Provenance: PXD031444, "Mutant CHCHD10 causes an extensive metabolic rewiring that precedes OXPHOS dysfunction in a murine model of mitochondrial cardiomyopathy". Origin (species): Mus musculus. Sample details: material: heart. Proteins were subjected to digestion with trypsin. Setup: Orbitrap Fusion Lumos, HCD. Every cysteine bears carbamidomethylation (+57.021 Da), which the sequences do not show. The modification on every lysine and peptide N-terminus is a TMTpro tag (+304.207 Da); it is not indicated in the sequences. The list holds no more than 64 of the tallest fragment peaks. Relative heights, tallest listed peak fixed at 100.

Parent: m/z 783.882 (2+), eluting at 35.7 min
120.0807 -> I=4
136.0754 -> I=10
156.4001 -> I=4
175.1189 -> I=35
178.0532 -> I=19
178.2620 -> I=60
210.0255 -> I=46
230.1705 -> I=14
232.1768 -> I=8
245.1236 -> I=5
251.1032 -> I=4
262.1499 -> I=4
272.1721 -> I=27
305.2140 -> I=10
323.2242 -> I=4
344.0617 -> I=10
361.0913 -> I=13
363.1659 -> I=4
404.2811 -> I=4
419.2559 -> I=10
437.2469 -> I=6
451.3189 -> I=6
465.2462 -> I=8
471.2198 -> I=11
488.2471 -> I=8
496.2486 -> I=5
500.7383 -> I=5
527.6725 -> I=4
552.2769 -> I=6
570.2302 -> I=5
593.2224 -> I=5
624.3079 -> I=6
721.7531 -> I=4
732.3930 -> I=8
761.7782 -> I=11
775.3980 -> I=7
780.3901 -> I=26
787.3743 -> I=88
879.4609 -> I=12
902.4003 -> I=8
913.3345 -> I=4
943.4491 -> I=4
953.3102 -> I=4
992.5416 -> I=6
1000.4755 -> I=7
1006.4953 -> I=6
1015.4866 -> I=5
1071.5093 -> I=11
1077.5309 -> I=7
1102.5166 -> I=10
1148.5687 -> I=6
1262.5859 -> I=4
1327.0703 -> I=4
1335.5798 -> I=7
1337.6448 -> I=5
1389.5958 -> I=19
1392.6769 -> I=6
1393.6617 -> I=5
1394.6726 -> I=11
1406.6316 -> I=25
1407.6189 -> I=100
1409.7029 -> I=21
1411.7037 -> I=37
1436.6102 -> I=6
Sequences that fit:
- CSLDYGAAYSR (0.99)
Elemental formula: C61[13C]7H104N16[15N]2O22S
Theoretical neutral mass: 1565.7469 Da
Bonds covered: 9 of 10
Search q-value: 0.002
From protein: Titin (Ttn, A2ASS6)
Location: 1766-1776
Measured neutral mass: 1565.749 Da
Peak labels: 136.0754 = immonium Y | 175.1189 = y1+ | 245.1236 = y2-NH3+ | 262.1499 = y2+ | 305.2140 = intact tag | 363.1659 = internal YGAA | 437.2469 = a1+ | 465.2462 = b1+ | 496.2486 = y4+ | 552.2769 = b2+ | 624.3079 = y6+ | 780.3901 = b4+ | 787.3743 = y7+ | 902.4003 = y8+ | 943.4491 = b5+ | 1000.4755 = b6+ | 1015.4866 = y9+ | 1071.5093 = b7+ | 1102.5166 = y10+